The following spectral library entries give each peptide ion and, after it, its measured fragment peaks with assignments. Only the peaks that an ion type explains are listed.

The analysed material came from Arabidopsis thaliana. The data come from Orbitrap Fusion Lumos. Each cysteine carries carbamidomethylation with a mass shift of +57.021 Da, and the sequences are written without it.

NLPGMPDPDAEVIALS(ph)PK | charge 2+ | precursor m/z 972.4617
129.103; 27 = y1-H2O
147.113; 14 = y1
200.140; 55 = a2
228.135; 32 = b2
244.167; 16 = y2
286.122; 62 = PGM internal
382.209; 13 = b4
498.203; 56 = PGMPD internal
513.249; 18 = b5
595.286; 18 = y5
610.305; 24 = b6
667.355; 14 = y13-H3PO4++
716.343; 30 = y13++
781.867; 13 = y14++
809.912; 87 = y16-H3PO4++
858.901; 92 = y16++
1121.627; 41 = y11-H3PO4
1219.600; 77 = y11
1333.703; 73 = y13-H3PO4
1431.678; 100 = y13
How sure: 99%

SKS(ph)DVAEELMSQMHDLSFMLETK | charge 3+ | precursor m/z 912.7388
110.072; 10 = immonium H
120.081; 22 = immonium F
129.103; 89 = y1-H2O
147.113; 18 = y1
198.124; 22 = b2-H2O
199.108; 11 = b2-NH3
216.135; 100 = b2
248.161; 65 = y2
285.157; 12 = b3-H3PO4
359.193; 15 = y3-H2O
377.204; 18 = y3
400.184; 18 = b4-H3PO4
490.288; 17 = y4
498.160; 10 = b4
499.252; 31 = b5-H3PO4
569.232; 9 = a5
570.289; 15 = b6-H3PO4
597.228; 15 = b5
610.803; 20 = y10++
621.328; 10 = y5
676.325; 10 = y11++
768.392; 9 = y6
783.870; 21 = y13++
828.380; 9 = b8-H3PO4
849.390; 21 = y14++
855.430; 19 = y7
880.080; 93 = prec-H3PO4+++
884.850; 8 = b15++
905.931; 19 = y15++
906.736; 14 = prec-H2O+++
968.514; 19 = y8
970.448; 22 = y16++
1034.975; 31 = y17++
1039.433; 9 = b9
1061.490; 8 = y18-H2O++
1070.495; 72 = y18++
1083.548; 26 = y9
1120.027; 19 = y19++
1177.544; 23 = y20++
1212.052; 61 = y21-H3PO4++
1220.600; 29 = y10
1245.022; 10 = b21++
1261.047; 17 = y21++
1351.643; 15 = y11
1566.735; 12 = y13
How sure: 99%